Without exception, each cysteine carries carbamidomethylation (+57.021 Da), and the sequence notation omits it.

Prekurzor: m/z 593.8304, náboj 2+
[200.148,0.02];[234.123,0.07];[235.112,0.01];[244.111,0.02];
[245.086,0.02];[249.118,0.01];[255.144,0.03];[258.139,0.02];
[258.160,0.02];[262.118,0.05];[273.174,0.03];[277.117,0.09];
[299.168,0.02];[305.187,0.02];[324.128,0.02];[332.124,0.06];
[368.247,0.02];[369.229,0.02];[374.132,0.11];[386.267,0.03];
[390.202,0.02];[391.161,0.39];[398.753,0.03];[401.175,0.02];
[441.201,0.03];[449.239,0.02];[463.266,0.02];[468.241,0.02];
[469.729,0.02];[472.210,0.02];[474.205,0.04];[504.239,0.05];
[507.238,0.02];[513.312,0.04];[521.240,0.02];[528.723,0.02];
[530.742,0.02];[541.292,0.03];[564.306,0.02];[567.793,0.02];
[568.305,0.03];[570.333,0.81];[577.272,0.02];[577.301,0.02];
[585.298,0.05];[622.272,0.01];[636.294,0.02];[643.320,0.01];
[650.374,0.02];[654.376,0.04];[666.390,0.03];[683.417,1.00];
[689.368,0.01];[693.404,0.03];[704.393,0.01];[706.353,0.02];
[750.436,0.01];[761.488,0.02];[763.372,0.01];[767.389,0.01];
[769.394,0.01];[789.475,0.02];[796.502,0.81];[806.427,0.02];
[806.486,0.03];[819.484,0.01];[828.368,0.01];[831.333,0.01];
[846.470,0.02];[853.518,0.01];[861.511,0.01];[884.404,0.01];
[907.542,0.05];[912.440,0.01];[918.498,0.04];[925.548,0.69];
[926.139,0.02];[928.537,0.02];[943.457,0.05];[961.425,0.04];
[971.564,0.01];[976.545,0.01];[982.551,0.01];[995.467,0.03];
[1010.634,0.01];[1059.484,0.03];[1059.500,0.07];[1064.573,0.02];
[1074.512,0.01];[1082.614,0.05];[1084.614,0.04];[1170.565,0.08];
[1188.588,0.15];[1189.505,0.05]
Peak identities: y4 513.312, y5 +G 570.333, y6 +L 683.417, y7 +I 796.502, y7++ 398.753, y8 +E 925.548, b2 +NF 262.118, b3 +E 391.161, b4 +I 504.239, y2-NH3 255.144, y6-NH3 666.390, y8-H2O 907.542, b2-H2O 244.111, b3-NH3 374.132, a2 234.123, internal FE 277.117, internal LGQ 299.168, internal FEI 390.202
Rank 1: NFEILGQLPR [secure]
Modifications: none | Chemical formula: C54H87N15O15 | Calculated mass: 1185.6506 Da | Precursor error: -3.7 ppm | Explained intensity: 69% | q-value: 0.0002 | Protein: Ciliary microtubule inner protein 2A (Cimip2a, Q9D4K5) | Location: 97-106 | Observed mass: 1185.646 Da | Stretches of unproven order: N1-F2, Q7-R10

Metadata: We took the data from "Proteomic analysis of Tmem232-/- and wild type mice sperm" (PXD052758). Origin (species): Mus musculus. Sample conditions: material: sperm from caudal epididymis; time: 8 weeks old; multiplexed genotypes: Tmem232 knockout and wild type. The proteins underwent trypsin digestion. Note that the instrument was timsTOF Pro. These are deconvoluted peaks, so an ion of higher charge, the precursor included, can appear at its 1+ m/z.